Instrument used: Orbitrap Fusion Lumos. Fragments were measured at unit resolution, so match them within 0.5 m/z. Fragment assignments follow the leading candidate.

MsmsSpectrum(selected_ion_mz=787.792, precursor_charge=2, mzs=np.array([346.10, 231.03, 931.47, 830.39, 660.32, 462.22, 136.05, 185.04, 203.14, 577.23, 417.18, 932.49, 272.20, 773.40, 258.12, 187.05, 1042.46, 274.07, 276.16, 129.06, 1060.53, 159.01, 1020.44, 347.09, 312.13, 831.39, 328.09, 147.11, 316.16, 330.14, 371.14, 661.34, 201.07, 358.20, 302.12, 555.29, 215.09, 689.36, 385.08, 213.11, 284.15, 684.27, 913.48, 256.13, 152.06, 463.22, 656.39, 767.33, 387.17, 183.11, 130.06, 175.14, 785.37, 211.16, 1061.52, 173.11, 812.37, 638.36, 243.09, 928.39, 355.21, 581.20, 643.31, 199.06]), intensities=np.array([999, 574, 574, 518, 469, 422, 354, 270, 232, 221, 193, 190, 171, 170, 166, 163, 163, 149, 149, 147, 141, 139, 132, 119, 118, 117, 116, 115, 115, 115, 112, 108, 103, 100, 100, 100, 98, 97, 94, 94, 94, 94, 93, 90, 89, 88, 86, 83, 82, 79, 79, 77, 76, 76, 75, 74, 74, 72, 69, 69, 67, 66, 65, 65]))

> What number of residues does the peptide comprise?
Residue count: 14.

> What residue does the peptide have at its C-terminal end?
Lysine (K)

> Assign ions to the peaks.
129.06	y1-18
147.11	y1
203.14	a2
213.11	b2-18
231.03	b2
258.12	y2-18
276.16	y2
328.09	b3-18
346.10	b3
387.17	y3-18 or y7-98(2+)
417.18	b4
462.22	y4
463.22	y4 13C
577.23	y5
660.32	y6-98
661.34	y6-98 13C
773.40	y7-98
830.39	y8-98
831.39	y8-98 13C
928.39	y8
931.47	y9-98
932.49	y9-98 13C
1060.53	y10-98
1061.52	y10-98 13C

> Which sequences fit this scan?
#1 DDDAETGLT(ph)DGEEK (confidence 98%)

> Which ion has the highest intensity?
m/z 346.10 represents b3, namely the first 3 residues (DDD), charge 1+.

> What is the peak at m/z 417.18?
The signal at m/z 417.18 is annotated b4: the first 4 residues (DDDA), charge 1+.

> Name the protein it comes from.
Synaptotagmin-1 (Syt1, P46096), residues 120 to 133.